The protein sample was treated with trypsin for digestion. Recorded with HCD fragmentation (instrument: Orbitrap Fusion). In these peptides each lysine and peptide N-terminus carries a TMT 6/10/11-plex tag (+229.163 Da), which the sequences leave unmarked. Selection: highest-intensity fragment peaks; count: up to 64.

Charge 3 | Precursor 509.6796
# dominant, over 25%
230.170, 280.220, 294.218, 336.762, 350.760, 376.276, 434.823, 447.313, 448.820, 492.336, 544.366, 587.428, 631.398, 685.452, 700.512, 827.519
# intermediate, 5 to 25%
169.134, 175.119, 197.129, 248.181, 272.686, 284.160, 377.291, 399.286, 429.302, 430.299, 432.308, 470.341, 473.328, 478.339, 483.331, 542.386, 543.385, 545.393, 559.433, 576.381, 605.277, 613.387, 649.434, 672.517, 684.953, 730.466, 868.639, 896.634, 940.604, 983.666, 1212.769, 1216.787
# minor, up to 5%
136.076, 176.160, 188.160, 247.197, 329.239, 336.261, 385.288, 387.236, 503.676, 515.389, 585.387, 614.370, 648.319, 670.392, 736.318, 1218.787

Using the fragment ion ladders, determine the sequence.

The precursor ion (m/z 509.6796, charge 3+) has a neutral mass of 1526.017 Da.

y ions in order from the C-terminus, measured from water plus a proton (19.018):
y1 376.276: +357.258 = K(+229.16)
y2 447.313: +71.037 = A
y3 544.366: +97.053 = P
y4 631.398: +87.032 = S
y5 730.466: +99.068 = V
y6 827.519: +97.053 = P
y7 940.604: +113.085 = L/I
From the last y ion to the whole peptide (MH+): 586.42 = K(+229.16) with the terminal +229.16

b ions, from the N-terminus, starting at a proton (1.007):
b1 587.428: +586.421 = K(+229.16) with the terminal +229.16
b2 700.512: +113.084 = L/I
b4 896.634: +196.122 = a mass that would fit P + V
b5 983.666: +87.032 = S
What remains between the final b ion and the whole peptide (MH+, less water)? 525.35 = a gap of unknown composition

Match: KIPVSPAK, calculated mass 1526.016 Da. Telling L from I takes more than these masses.

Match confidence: 0.99
Fragment assignments:
376.276 → y1
447.313 → y2
544.366 → y3
272.686 → y3 2+
631.398 → y4
730.466 → y5
827.519 → y6
940.604 → y7
587.428 → b1
294.218 → b1 2+
700.512 → b2
350.760 → b2 2+
399.286 → b3 2+
896.634 → b4
448.820 → b4 2+
983.666 → b5
492.336 → b5 2+
576.381 → b7 2+
429.302 → y2-H2O
613.387 → y4-H2O
614.370 → y4-NH3
483.331 → b5-H2O 2+
559.433 → a1
672.517 → a2
868.639 → a4
503.676 → parent-H2O 3+
169.134 → int PV-CO
197.129 → int PV
284.160 → int PVS
230.170 → tag ion